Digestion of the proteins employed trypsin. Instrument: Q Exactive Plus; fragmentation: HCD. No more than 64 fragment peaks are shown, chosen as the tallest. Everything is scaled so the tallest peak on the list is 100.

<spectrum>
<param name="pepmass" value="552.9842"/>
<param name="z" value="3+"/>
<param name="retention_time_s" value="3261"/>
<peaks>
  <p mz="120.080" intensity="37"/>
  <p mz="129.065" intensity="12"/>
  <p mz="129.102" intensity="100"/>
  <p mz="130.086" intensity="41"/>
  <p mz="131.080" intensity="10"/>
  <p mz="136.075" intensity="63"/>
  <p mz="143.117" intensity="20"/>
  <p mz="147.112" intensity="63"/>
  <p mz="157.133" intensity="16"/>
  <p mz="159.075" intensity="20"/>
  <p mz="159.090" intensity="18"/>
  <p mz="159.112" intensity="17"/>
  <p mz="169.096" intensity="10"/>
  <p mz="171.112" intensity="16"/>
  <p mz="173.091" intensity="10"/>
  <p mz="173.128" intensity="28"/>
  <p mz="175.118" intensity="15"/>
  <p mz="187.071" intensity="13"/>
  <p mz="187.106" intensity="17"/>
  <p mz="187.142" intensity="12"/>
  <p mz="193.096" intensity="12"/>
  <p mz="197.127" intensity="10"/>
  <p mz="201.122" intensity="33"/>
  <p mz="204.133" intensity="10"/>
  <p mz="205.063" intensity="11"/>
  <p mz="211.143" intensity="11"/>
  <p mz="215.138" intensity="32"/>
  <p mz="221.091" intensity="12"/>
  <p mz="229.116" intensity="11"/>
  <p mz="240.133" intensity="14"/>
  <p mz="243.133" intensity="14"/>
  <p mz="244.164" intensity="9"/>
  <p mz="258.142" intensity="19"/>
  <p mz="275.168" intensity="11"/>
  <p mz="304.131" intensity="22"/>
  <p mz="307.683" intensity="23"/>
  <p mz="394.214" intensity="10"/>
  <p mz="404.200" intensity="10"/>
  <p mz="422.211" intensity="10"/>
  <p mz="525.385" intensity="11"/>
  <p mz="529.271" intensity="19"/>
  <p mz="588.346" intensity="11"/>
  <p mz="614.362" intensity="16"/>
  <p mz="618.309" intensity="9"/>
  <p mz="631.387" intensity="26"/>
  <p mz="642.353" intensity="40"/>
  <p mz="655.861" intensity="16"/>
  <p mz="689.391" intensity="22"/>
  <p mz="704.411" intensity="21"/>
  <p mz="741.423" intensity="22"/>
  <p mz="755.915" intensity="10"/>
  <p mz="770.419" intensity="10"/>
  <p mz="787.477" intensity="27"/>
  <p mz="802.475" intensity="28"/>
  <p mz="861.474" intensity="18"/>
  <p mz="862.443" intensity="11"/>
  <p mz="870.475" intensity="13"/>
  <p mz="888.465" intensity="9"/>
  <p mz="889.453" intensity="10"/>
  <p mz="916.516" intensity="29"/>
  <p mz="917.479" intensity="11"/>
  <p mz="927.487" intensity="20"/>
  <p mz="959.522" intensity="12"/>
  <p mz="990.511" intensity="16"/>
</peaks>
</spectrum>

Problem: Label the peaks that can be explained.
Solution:
147.112: y1
631.387: y5
787.477: y7
916.516: y8
159.075: b2
529.271: b5
642.353: b6
741.423: b7
870.475: b8
927.487: b9
655.861: b12(2+)
755.915: b14(2+)
129.102: y1-H2O
130.086: y1-NH3
614.362: y5-NH3
307.683: y5-NH3(2+)
131.080: a2

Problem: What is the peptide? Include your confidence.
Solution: GTDRVIVEGVQRVTK, high

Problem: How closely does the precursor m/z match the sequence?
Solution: Theoretical m/z = 552.9846, thus error = -0.7 ppm.

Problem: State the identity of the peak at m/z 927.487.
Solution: m/z 927.487 is labelled b9, which refers to the first 9 residues (GTDRVIVEG), charge 1+.